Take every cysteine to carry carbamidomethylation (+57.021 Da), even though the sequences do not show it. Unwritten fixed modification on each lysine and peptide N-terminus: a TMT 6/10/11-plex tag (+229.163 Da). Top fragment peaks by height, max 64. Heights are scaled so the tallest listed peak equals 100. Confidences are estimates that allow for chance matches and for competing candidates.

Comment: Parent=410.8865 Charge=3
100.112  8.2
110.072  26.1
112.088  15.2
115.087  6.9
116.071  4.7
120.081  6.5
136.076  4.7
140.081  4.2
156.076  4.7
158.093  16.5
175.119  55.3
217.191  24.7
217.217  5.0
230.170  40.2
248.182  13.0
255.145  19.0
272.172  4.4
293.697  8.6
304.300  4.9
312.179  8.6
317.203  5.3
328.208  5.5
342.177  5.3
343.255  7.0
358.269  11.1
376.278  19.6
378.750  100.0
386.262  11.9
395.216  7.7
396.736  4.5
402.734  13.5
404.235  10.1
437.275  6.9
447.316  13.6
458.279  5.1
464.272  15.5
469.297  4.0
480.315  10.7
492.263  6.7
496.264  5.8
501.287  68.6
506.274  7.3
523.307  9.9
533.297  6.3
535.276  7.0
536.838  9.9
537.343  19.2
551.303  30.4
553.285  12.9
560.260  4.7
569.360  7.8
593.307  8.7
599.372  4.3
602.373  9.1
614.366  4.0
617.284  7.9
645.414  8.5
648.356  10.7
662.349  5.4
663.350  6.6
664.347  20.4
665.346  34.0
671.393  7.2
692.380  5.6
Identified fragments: [(175.119, "y1"), (312.179, "y2"), (560.260, "y4"), (617.284, "y5"), (386.262, "b2"), (501.287, "b3"), (614.366, "b4"), (671.393, "b5"), (158.093, "y1-17"), (395.216, "y3-64"), (496.264, "y4-64"), (553.285, "y5-64"), (358.269, "a2"), (110.072, "imm. H"), (112.088, "imm. R-17"), (230.170, "tag ion")]
Rank 1: GVDLGTM[+15.9949]HR
How sure: 0.99
Other contenders: none in contention
Molecular formula: C48[13C]4H88N15[15N]O16S
Calculated monoisotopic mass: 1229.6389 Da
Precursor mass error: -1.0 ppm
Matched intensity: 35%
Bonds covered: 6 of 8
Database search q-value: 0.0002
Source protein: Translation initiation factor IF-3, mitochondrial (Mtif3, B0BNE9)
Position in protein: 91-99
Residues whose order the peaks leave open: G1-V2, T6-M7

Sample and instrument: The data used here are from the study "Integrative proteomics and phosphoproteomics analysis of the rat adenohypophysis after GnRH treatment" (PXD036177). This one is from Rattus norvegicus. Experimental condition: material: adenohypophysis; multiplexed conditions: negative control and GnRH (gonadorelin) treated. Enzyme used for proteolysis: trypsin. MS/MS on Q Exactive HF, fragmentation by HCD.